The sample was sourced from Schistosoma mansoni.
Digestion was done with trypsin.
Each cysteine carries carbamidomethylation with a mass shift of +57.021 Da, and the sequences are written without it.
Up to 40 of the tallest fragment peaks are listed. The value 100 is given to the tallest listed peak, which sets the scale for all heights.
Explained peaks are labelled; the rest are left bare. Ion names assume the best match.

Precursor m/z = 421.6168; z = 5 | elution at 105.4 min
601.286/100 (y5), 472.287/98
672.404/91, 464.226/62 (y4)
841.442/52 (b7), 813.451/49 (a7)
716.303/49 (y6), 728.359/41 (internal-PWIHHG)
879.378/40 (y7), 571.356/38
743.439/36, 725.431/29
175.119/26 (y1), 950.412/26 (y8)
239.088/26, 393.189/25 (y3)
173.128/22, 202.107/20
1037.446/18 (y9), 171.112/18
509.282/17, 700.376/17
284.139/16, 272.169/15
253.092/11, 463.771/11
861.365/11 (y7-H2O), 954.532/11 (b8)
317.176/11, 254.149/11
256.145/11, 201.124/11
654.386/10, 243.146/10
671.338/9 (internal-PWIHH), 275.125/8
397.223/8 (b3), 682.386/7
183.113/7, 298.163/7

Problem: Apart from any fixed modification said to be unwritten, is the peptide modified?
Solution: No, there is none to report.

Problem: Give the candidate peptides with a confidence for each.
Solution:
1. LPWIHHGILSAYDHASMR | confident